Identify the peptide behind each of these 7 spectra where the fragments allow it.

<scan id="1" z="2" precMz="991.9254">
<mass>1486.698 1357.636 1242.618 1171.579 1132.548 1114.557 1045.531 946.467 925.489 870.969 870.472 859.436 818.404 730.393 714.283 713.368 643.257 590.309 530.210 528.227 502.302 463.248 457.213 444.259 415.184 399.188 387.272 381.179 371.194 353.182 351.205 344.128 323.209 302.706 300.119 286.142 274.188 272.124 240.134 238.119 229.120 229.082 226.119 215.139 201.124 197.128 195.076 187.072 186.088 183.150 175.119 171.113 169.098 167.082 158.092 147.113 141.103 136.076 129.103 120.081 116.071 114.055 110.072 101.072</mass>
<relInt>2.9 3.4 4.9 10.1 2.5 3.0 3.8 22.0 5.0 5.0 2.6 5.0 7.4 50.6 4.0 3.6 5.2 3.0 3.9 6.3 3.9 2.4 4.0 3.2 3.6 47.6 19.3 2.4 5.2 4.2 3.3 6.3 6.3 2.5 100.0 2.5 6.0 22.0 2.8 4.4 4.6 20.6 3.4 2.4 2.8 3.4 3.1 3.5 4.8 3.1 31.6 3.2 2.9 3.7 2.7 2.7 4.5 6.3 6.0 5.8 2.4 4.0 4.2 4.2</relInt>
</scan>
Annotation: 114.055 = b1, 158.092 = y1-NH3, 171.113 = internal AV, 175.119 = y1, 187.072 = internal DA, 201.124 = internal VE-CO, 229.082 = b2, 229.120 = internal VE, 272.124 = a3, 274.188 = y2, 286.142 = internal DAV, 300.119 = b3, 344.128 = internal PMD, 371.194 = a4, 381.179 = b4-H2O, 387.272 = y3, 399.188 = b4, 415.184 = internal DAVE, 457.213 = internal PMDL, 502.302 = y4, 528.227 = b5, 643.257 = b6, 713.368 = y6-NH3, 730.393 = y6, 859.436 = y7, 946.467 = y8, 1045.531 = y9, 1114.557 = y10-H3PO4, 1171.579 = y11-H3PO4, 1242.618 = y12-H3PO4, 1357.636 = y13-H3PO4, 1486.698 = y14-H3PO4
Rank 1: [Acetyl]-ADAVEDAGS[Phospho]VSEPMDLVR (high, 99%)

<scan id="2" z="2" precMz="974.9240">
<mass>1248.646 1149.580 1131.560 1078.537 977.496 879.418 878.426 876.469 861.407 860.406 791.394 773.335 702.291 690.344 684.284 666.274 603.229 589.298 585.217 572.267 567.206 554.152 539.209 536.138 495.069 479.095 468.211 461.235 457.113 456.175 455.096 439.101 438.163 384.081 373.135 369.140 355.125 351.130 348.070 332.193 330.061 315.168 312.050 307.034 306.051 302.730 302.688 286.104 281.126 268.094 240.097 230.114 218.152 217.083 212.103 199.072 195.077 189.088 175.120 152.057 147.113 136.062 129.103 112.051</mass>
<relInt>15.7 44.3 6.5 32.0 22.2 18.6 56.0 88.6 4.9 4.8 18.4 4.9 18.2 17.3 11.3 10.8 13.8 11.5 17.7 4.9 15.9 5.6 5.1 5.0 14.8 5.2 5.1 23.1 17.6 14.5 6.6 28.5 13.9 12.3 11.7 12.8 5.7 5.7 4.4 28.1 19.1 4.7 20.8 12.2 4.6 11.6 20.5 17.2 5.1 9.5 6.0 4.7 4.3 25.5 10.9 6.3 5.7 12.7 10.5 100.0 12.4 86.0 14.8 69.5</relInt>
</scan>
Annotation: 129.103 = y1-H2O, 147.113 = y1, 189.088 = a2, 199.072 = b2-H2O, 217.083 = b2, 218.152 = y2, 286.104 = b3-H3PO4, 315.168 = y3-NH3, 332.193 = y3, 373.135 = b4-H3PO4, 384.081 = b3, 461.235 = y4, 554.152 = b5-H2O, 572.267 = y5-NH3, 589.298 = y5, 603.229 = b6-H3PO4, 690.344 = y6, 702.291 = b7-H3PO4, 773.335 = b8-H3PO4, 791.394 = y7, 860.406 = y8-H2O, 861.407 = y8-NH3, 878.426 = y8, 977.496 = y9, 1078.537 = y10, 1131.560 = y11-H2O, 1149.580 = y11, 1248.646 = y12
Rank 1: SES[Phospho]STEVATVSTTQENAK (fairly high, 90%)

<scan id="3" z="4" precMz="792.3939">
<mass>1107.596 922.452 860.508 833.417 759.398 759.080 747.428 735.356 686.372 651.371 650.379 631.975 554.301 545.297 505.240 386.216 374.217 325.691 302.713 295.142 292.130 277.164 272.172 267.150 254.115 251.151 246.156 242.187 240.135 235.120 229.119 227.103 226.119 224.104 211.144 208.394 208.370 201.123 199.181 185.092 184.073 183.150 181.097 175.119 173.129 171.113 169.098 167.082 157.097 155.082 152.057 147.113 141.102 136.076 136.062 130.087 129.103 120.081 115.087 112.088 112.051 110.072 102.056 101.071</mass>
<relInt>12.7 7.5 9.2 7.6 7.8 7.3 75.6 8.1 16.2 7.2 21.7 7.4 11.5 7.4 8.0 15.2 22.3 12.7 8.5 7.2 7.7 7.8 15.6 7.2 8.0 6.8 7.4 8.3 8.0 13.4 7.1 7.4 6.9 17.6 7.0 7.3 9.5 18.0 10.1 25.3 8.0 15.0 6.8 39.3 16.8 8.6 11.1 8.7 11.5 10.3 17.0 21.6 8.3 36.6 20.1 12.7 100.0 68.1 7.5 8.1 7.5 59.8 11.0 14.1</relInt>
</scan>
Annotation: 101.071 = immonium Q, 102.056 = immonium E, 110.072 = immonium H, 112.088 = immonium R-NH3, 157.097 = a2, 167.082 = b2-H2O, 175.119 = y1, 185.092 = b2, 226.119 = internal PGA, 254.115 = b3-H3PO4, 277.164 = y4 2+, 325.691 = y5 2+, 374.217 = y6 2+, 650.379 = y5, 747.428 = y6, 860.508 = y7
Rank 1: SPS[Phospho]PGAELDVTEIQHLHSSQILPPHIQR (low, 45%) / S[Phospho]PSPGAELDVTEIQHLHSSQILPPHIQR (very low, 25%) / SPSPGAELDVTEIQHLHS[Phospho]SQILPPHIQR (very low, 10%) / none of these (very low, 20%)
Positional isomers that this scan does not fully resolve.

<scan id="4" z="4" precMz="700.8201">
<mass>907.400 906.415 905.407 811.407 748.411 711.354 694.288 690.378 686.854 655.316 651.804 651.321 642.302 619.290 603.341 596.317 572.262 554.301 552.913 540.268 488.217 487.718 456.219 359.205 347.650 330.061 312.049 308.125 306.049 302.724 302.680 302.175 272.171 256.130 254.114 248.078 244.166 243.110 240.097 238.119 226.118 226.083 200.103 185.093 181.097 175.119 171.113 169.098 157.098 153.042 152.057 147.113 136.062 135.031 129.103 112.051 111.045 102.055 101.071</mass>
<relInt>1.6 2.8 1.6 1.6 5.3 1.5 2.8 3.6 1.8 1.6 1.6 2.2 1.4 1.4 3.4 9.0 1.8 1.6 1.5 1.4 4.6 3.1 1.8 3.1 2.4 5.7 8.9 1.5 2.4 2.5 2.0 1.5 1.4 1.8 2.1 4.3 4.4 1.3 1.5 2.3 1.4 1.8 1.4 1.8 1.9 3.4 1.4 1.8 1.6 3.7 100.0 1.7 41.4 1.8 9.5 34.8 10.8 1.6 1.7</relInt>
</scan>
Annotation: 101.071 = immonium Q, 102.055 = immonium E, 175.119 = y1, 347.650 = y6 2+, 359.205 = y3, 596.317 = y6-H3PO4, 655.316 = b12 2+, 694.288 = y6, 711.354 = b6
Rank 1: KPNDQQQEAQAAEPTVNQEPAS[Phospho]PSR (low, 60%) / none of these (low, 40%)

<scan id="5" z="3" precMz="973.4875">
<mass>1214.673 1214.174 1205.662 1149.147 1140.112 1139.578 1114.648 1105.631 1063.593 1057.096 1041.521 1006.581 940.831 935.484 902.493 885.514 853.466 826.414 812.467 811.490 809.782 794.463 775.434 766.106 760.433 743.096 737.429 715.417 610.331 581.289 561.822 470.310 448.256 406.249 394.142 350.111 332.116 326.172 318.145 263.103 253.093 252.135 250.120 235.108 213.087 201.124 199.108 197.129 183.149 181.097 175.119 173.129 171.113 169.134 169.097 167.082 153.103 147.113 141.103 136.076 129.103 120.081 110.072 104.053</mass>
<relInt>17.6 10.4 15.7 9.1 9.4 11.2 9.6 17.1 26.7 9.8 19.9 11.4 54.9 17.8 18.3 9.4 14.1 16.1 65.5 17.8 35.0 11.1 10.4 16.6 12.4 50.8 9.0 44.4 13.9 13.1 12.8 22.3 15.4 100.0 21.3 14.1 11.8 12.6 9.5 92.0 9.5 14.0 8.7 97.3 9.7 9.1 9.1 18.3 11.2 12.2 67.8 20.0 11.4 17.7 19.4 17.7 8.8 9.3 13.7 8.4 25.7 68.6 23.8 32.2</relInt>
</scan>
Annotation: 104.053 = immonium M, 120.081 = immonium F, 169.134 = internal PV-CO, 171.113 = internal PT-CO, 173.129 = internal IS-CO, 175.119 = y1, 181.097 = internal PT-H2O, 197.129 = internal PV, 199.108 = internal PT, 201.124 = internal IS, 235.108 = a2, 263.103 = b2, 394.142 = b3, 406.249 = y7 2+, 470.310 = y4, 561.822 = y10 2+, 715.417 = y13 2+, 794.463 = y7-NH3, 811.490 = y7, 940.831 = parent-H3PO4 3+, 1006.581 = y19-NH3 2+, 1057.096 = y20-NH3 2+, 1214.174 = y23-H3PO4 2+, 1214.673 = y23-H3PO4 2+ 13C
Rank 1: DFMMS[Phospho]PTGSVISRPPLPVDANRPVVR (low, 55%) / DFMMSPTGSVIS[Phospho]RPPLPVDANRPVVR (very low, 15%) / DFMMSPTGS[Phospho]VISRPPLPVDANRPVVR (very low, 10%) / DFMMSPT[Phospho]GSVISRPPLPVDANRPVVR (very low, 10%)
Positional isomers that this scan does not fully resolve.

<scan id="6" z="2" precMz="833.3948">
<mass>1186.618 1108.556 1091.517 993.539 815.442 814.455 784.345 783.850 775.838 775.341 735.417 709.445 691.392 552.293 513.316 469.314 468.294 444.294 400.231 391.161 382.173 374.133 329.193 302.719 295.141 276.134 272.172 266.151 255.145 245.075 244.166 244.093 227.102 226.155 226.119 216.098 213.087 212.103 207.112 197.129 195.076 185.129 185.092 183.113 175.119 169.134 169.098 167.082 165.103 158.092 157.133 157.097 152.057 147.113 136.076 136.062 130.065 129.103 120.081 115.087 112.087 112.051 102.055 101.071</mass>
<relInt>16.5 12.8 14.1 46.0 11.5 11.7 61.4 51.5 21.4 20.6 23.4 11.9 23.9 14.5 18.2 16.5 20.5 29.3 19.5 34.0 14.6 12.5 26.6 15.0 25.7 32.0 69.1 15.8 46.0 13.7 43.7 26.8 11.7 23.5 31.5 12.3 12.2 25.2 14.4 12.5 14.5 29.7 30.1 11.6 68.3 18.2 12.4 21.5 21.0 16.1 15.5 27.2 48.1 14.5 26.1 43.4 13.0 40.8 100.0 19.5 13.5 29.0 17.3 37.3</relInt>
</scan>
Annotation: 101.071 = immonium Q, 102.055 = immonium E, 120.081 = immonium F, 129.103 = y1-H2O, 147.113 = y1, 157.133 = a2, 185.129 = b2, 226.155 = y2-H2O, 244.166 = y2, 391.161 = internal FQD, 469.314 = y4, 784.345 = b7-NH3, 993.539 = y10-H3PO4, 1091.517 = y10, 1108.556 = y11-H3PO4
Rank 1: LAFQDPESAAS[Phospho]PKPK (medium, 75%) / LAFQDPES[Phospho]AASPKPK (very low, 15%)
Positional isomers that this scan does not fully resolve.

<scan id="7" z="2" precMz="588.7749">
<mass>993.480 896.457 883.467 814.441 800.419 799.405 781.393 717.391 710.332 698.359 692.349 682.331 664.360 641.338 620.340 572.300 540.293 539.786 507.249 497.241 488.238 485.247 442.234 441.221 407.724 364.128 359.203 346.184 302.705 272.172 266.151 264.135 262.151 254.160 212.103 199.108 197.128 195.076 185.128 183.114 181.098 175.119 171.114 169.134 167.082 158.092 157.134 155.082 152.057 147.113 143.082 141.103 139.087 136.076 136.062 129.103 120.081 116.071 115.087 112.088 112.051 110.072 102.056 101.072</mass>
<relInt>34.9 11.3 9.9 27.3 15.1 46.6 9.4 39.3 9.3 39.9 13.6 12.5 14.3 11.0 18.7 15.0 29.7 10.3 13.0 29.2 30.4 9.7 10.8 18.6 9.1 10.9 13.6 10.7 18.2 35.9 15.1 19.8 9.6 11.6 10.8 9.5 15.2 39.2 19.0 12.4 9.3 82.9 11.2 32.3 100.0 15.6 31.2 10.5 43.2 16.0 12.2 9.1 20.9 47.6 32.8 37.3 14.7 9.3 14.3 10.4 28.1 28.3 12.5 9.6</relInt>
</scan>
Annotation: 102.056 = immonium E, 110.072 = immonium H, 112.088 = immonium R-NH3, 158.092 = y1-NH3, 175.119 = y1, 183.114 = b2-H3PO4, 441.221 = y3, 539.786 = parent-H3PO4 2+, 540.293 = y4, 641.338 = y5, 698.359 = y6, 781.393 = y7-H2O, 799.405 = y7, 896.457 = y8
Rank 1: IS[Phospho]PTGTVHER (high, 99%)

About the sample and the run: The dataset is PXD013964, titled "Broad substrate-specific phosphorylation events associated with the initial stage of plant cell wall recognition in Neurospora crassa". The sample was prepared from Neurospora crassa. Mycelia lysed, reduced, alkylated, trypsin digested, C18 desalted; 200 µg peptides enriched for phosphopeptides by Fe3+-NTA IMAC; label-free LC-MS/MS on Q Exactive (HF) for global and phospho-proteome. Digestion: trypsin.